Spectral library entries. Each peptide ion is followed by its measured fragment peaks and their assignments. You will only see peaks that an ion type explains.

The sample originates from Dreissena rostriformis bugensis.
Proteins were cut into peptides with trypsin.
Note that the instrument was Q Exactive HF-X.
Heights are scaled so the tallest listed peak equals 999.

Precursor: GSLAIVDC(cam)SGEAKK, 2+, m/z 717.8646
    129.102=696 y(1)-H2O+
    130.086=141 y(1)-NH3+
    133.043=112 C(cam) immonium
    147.113=316 y(1)+
    240.135=583 b(3)-H2O+
    258.143=561 b(3)+
    301.187=195 a(4)+
    311.171=115 b(4)-H2O+
    329.182=822 b(4)+
    346.245=116 y(3)+
    779.371=300 y(7)+
    894.398=590 y(8)+
    975.461=169 y(9)-H2O+
    993.465=999 y(9)+
    1106.545=414 y(10)+
    1177.586=232 y(11)+
Est. probability: 0.99

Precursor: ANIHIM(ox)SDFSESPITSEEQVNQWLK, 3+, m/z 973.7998
    101.071=401 Q immonium
    110.071=500 H immonium
    120.081=704 F immonium
    129.102=649 y(1)-H2O+
    130.086=421 y(1)-NH3+
    147.112=883 y(1)+
    159.091=848 W immonium
    260.196=343 y(2)+
    312.190=387 internal-PIT
    436.230=445 b(4)+
    446.275=450 y(3)+
    549.317=266 b(5)+
    688.377=999 y(5)+
    696.352=301 b(6)+
    787.439=385 y(6)+
    898.421=433 b(8)+
    1044.533=495 y(8)+
    1045.494=619 b(9)+
    1244.548=439 b(11)-NH3+
    1260.609=652 y(10)+
    1261.555=360 b(11)+
    1284.584=322 b(12)-CH4SO+
    1330.561=450 b(12)-H2O+
    1331.564=531 b(12)-NH3+
    1348.587=529 b(12)+
    1361.654=582 y(11)+
Est. probability: 0.99

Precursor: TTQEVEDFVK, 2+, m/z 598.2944
    101.072=397 Q immonium
    102.055=124 E immonium
    120.081=466 F immonium
    129.102=999 y(1)-H2O+
    130.087=478 y(1)-NH3+
    147.113=478 y(1)+
    185.092=183 b(2)-H2O+
    203.103=209 b(2)+
    246.183=129 y(2)+
    488.243=159 y(8)-H2O++
    508.278=161 y(4)+
    637.323=201 y(5)+
    736.387=199 y(6)+
    865.434=257 y(7)+
    976.465=171 y(8)-NH3+
Est. probability: 0.99

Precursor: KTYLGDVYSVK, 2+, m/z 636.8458
    101.108=56 a(1)+
    129.102=999 y(1)-H2O+
    130.086=145 y(1)-NH3+
    136.076=387 Y immonium
    147.113=271 y(1)+
    212.140=44 b(2)-H2O+
    213.124=34 b(2)-NH3+
    230.150=60 b(2)+
    237.124=52 internal-TY-CO
    246.181=84 y(2)+
    265.118=41 internal-TY
    333.212=137 y(3)+
    378.165=159 internal-DVY
    449.204=35 internal-YLGD
    496.278=150 y(4)+
    595.344=102 y(5)+
    628.332=57 precursor-NH3++
    678.352=47 b(6)+
    767.394=256 y(7)+
    777.408=35 b(7)+
    880.477=152 y(8)+
    922.456=93 b(8)-H2O+
    1009.498=51 b(9)-H2O+
    1027.494=68 b(9)+
    1043.542=218 y(9)+
    1126.567=44 b(10)+
    1144.583=198 y(10)+
Est. probability: 0.99